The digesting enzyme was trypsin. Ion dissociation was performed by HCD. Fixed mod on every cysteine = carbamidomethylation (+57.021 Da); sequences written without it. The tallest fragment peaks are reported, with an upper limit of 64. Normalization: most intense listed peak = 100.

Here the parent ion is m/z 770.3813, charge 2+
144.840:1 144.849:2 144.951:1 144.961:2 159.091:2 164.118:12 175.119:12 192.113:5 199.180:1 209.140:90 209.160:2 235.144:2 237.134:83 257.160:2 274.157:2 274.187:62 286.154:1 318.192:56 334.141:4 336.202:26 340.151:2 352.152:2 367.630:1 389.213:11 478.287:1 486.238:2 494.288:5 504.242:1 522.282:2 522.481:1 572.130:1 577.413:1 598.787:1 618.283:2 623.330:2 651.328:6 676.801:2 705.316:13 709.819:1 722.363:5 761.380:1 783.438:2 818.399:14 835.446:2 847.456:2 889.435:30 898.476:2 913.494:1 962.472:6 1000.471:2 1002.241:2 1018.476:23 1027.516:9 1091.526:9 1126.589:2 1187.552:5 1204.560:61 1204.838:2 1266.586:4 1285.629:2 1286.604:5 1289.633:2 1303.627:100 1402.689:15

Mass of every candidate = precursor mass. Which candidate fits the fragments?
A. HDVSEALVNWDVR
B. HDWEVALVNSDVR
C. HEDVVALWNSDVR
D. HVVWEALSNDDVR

Candidate D: HVVWEALSNDDVR. b and y ion matches: 5 for A, 5 for B, 5 for C and 19 for D.

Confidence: secure
What each peak is:
159.091 imm W
175.119 y1
209.140 a2
237.134 b2
257.160 y2-NH3
274.187 y2
286.154 internal-VW
318.192 b3-H2O
336.202 b3
389.213 y3
486.238 internal-VWEA
494.288 a4
504.242 y4
522.282 b4
618.283 y5
623.330 a5
651.328 b5
705.316 y6
722.363 b6
761.380 precursor-H2O++
818.399 y7
835.446 b7
889.435 y8
1000.471 y9-H2O
1018.476 y9
1204.560 y10
1266.586 b11
1285.629 y11-H2O
1286.604 y11-NH3
1303.627 y11
1402.689 y12